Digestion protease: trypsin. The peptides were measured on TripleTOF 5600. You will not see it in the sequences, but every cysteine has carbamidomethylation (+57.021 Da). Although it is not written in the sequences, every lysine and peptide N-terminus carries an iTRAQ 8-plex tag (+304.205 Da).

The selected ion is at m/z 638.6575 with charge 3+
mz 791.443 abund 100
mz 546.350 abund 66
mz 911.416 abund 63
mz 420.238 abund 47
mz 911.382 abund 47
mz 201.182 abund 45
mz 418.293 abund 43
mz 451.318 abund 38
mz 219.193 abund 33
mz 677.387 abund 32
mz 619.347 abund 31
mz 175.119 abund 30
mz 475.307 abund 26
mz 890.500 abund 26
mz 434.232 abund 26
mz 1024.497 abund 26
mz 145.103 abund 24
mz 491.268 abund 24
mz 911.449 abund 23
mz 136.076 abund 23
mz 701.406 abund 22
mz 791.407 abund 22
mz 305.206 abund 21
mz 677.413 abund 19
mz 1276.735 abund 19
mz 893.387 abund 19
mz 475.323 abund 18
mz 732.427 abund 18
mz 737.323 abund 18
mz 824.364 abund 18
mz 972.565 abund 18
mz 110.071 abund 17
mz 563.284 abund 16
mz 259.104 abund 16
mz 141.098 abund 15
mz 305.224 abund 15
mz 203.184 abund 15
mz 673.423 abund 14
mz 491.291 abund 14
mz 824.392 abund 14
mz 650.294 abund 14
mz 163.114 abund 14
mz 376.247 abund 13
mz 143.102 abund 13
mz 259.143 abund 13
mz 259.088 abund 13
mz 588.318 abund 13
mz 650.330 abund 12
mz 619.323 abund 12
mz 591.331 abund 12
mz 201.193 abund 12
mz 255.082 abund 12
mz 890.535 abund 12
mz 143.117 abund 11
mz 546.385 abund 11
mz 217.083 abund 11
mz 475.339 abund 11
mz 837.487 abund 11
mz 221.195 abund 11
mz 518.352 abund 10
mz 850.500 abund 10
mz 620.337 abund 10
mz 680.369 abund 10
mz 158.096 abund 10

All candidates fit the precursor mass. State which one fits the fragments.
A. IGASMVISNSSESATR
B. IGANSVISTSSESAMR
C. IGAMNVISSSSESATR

C fits best.

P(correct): 99%
Fragment assignments: 175.119 -> y(1), 259.143 -> y(2)-17, 418.293 -> b(1), 434.232 -> y(4), 475.323 -> b(2), 518.352 -> a(3), 546.350 -> b(3), 563.284 -> y(5), 677.387 -> b(4), 791.443 -> b(5), 824.364 -> y(8), 890.500 -> b(6), 893.387 -> y(9)-18, 911.416 -> y(9), 1024.497 -> y(10)